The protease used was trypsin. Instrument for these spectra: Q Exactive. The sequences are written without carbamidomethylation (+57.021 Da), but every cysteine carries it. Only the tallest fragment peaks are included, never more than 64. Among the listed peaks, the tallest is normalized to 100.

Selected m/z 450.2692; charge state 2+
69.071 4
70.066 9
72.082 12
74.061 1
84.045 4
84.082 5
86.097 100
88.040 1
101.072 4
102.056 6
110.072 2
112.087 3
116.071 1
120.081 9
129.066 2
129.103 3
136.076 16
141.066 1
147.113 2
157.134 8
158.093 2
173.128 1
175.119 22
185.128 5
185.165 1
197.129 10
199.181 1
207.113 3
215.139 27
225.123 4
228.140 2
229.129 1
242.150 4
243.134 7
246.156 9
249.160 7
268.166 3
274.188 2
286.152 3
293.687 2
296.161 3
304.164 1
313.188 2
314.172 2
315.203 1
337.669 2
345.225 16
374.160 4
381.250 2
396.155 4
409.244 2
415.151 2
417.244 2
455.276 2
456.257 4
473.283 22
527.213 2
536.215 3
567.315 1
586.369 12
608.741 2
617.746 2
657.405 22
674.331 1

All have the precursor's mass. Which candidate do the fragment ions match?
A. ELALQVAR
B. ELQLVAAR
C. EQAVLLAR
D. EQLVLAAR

A, which is ELALQVAR.

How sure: 99%
Ions assigned: immonium V (72.08); immonium E-H2O (84.05); immonium L/I (86.10); immonium Q (101.07); a1 (102.06); immonium R-NH3 (112.09); int(LA-CO) (157.13); y1-NH3 (158.09); y1 (175.12); int(LA) (185.13); a2 (215.14); b2-H2O (225.12); y2-NH3 (229.13); int(LQ) (242.15); b2 (243.13); y2 (246.16); y5 2+ (293.69); b3-H2O (296.16); int(ALQ) (313.19); b3 (314.17); y3 (345.23); b4-H2O (409.24); y4-H2O (455.28); y4-NH3 (456.26); y4 (473.28); y5 (586.37); y6 (657.41)